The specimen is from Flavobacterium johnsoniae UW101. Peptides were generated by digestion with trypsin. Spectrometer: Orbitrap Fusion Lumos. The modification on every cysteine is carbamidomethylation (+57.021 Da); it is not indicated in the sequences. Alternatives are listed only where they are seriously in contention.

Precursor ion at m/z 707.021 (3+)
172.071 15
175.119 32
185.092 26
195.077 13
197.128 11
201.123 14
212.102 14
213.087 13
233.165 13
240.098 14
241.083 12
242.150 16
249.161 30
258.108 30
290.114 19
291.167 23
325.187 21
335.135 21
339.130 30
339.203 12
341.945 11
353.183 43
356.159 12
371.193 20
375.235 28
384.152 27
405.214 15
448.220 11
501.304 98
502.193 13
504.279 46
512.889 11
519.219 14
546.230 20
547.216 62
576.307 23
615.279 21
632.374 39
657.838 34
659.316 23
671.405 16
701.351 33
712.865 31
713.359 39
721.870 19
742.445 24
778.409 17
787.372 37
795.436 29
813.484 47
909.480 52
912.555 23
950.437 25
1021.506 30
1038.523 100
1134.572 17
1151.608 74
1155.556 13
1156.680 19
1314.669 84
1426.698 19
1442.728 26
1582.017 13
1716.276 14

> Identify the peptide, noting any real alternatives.
QTGNYIQYIENYKESIR - 0.99

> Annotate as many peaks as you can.
y8 = 1038.523; y10 = 1314.669; y9 = 1151.608; b5-NH3 = 547.216; y7 = 909.480; y4 = 504.279; y11-NH3²⁺ = 713.359; y5 = 632.374; b7-H2O = 787.372; y10²⁺ = 657.838; precursor-NH3³⁺ = 701.351; y1 = 175.119; y11-H2O²⁺ = 712.865; y6 = 795.436; y3 = 375.235; b4-NH3 = 384.152; y11 = 1442.728; b8-H2O = 950.437; b6-H2O = 659.316; y9²⁺ = 576.307; internal GNY = 335.135; b5-H2O = 546.230; y11²⁺ = 721.870; y12²⁺ = 778.409; y9-NH3 = 1134.572; internal IQ = 242.150; internal YIQ = 405.214; internal GN = 172.071; b2-H2O = 212.102; internal SI = 201.123; b2-NH3 = 213.087; internal GNYI = 448.220

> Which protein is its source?
Mannonate dehydratase (uxuA, A5FC71), residues 83 to 99.